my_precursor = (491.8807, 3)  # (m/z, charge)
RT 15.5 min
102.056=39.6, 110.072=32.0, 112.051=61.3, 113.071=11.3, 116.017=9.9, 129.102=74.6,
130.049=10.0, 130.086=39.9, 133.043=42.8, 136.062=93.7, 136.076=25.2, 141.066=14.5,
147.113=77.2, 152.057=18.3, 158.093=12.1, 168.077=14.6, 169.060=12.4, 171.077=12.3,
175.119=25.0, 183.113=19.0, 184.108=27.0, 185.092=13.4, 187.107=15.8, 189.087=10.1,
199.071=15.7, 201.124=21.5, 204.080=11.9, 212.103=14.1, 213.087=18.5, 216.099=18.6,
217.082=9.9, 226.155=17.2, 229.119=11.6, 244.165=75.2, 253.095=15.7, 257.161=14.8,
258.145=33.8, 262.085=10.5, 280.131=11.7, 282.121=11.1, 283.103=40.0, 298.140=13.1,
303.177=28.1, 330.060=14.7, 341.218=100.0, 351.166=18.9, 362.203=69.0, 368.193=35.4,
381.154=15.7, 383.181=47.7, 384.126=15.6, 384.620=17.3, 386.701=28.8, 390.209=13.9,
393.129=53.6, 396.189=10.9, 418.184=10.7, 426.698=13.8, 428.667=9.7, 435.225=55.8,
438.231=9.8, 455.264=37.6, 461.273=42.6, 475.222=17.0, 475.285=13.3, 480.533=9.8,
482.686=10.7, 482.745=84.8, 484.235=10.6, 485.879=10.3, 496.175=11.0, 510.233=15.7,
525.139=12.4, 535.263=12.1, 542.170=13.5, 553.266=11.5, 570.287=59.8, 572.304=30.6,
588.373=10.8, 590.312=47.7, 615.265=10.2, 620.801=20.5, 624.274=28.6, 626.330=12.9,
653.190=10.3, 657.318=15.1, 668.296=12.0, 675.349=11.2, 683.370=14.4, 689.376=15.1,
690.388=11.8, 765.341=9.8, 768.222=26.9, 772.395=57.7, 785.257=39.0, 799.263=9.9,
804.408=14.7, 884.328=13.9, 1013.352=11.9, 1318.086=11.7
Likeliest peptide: C[Carbamidomethyl]EDHQDVEVSQK
Confidence: very high, 99%
Mods: carbamidomethylation on C1
Theoretical neutral mass: 1472.6202 Da
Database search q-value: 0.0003
Protein: LBH domain containing 1 (Lbhd1, A0A087WPA0)
Protein positions: 43-54
Organism: Mus musculus
Residues the ladder does not order: C1-D3, S10-Q11
Interpreted peaks: 147.113 y1, 129.102 y1-18, 362.203 y3, 393.129 b6(2+), 590.312 y5, 133.043 a1, 461.273 y4, 130.086 y1-17, 102.056 immonium E, 785.257 b6, 258.145 y2-17, 110.072 immonium H, 572.304 y5-18, 768.222 b6-17, 384.620 b6-17(2+), 381.154 int. DHQ, 384.126 b6-18(2+), 689.376 y6, 257.161 y2-18, 804.408 y7, 884.328 b7, 542.170 b4, 535.263 y9(2+), 1013.352 b8, 496.175 int. DHQD, 262.085 a2, 485.879 prec-18(3+), 653.190 b5-17

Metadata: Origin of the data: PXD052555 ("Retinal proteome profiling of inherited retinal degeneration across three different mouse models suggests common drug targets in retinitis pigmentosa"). The origin of the sample is Mus musculus. Conditions of this sample: material: retina; genotype: wild type; health: healthy; time: postnatal day 38; setting: dark rearing to postnatal day 28, then cyclic light rearing for 9 days; sex: male. Digestion protease: trypsin. Acquired on Q Exactive with HCD.